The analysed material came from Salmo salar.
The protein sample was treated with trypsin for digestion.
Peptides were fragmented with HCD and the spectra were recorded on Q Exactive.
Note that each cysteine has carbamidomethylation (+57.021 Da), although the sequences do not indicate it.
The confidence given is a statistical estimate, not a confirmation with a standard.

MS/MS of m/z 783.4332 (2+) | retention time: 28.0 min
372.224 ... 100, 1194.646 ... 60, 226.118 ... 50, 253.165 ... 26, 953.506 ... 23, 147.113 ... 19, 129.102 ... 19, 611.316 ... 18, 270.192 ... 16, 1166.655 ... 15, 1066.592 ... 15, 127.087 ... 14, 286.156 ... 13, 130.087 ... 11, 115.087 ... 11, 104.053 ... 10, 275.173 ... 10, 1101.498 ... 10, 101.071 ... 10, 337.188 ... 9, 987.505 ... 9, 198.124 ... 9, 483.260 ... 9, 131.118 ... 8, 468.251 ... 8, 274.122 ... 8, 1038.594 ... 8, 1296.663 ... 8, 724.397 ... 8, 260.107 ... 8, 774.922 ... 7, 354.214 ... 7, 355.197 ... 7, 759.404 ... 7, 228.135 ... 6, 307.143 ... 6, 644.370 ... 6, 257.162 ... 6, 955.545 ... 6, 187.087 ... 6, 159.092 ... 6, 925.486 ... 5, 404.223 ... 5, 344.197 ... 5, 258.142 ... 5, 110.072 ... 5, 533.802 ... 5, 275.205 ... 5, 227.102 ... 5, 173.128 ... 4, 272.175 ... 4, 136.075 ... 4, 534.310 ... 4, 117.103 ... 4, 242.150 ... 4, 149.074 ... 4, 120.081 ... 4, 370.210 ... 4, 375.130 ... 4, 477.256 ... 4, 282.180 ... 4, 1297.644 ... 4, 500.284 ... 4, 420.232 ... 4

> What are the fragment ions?
101.071,Imm-Q
129.102,y1-H2O
130.087,y1-NH3
147.113,y1
198.124,int(QP-CO)
226.118,int(QP)
227.102,int(PE)
242.150,int(QI)
253.165,b2-NH3
257.162,y2-H2O
258.142,y2-NH3
270.192,b2
275.173,y2
354.214,y3-H2O
355.197,y3-NH3
370.210,int(QIQ)
372.224,y3
404.223,b7-H2O 2+
468.251,b8-H2O 2+
477.256,b8 2+
483.260,y4-NH3
500.284,y4
533.802,b9 2+
611.316,b5
724.397,b6
774.922,precursor-NH3 2+
953.506,b8
955.545,y8
1038.594,a9
1066.592,b9
1166.655,a10
1194.646,b10
1296.663,y11

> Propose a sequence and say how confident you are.
LRPEDITQIQPQK
Est. probability: 99%

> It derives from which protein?
Integrin beta (LOC106583976, A0ABM3DH16), residues 105 to 117; it is shared, with other genes numbering 2.

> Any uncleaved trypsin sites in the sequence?
The peptide contains none.

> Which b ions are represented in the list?
b2, b5, b6, b8, b9 and b10.